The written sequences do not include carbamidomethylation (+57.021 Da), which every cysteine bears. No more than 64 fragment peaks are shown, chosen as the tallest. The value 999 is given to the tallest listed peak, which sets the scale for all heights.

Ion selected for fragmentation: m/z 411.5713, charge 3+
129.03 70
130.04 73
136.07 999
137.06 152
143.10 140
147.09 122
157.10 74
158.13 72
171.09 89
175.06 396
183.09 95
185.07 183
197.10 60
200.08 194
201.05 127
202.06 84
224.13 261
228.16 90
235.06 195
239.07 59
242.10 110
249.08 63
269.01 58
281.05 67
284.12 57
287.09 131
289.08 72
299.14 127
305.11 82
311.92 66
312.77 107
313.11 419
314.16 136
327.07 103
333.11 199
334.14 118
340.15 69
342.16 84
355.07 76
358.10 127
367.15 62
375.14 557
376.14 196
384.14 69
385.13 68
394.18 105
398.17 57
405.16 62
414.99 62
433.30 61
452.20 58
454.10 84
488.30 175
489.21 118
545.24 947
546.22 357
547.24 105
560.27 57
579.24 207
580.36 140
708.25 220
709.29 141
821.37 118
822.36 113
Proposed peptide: LAQVLYGLAER
Posterior probability: 0.99
Formula: C56H93N15O16; Error: -0.3 ppm; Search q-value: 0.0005; Source protein: ATP synthase gamma chain (atpG, Q112Z7); Location: 49-59; Taxon: Trichodesmium erythraeum
Assignments: immonium Y (136.07), y1 (175.06), b2 (185.07), y2-NH3 (287.09), b3 (313.11), y3-NH3 (358.10), y3 (375.14), y3 isotope (376.14), b4-H2O (394.18), y4 (488.30), y5 (545.24), y5 isotope (546.22), y10++ (560.27), y6 (708.25), y7 (821.37)

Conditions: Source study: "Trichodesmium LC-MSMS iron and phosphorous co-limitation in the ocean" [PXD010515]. The sample was taken from Trichodesmium erythraeum IMS101. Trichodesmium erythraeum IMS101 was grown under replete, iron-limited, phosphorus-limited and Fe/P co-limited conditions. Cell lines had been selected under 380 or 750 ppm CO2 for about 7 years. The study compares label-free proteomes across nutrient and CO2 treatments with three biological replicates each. Digestion: trypsin. Spectra from Orbitrap Fusion. Expect fragment mass errors of up to 0.5 m/z.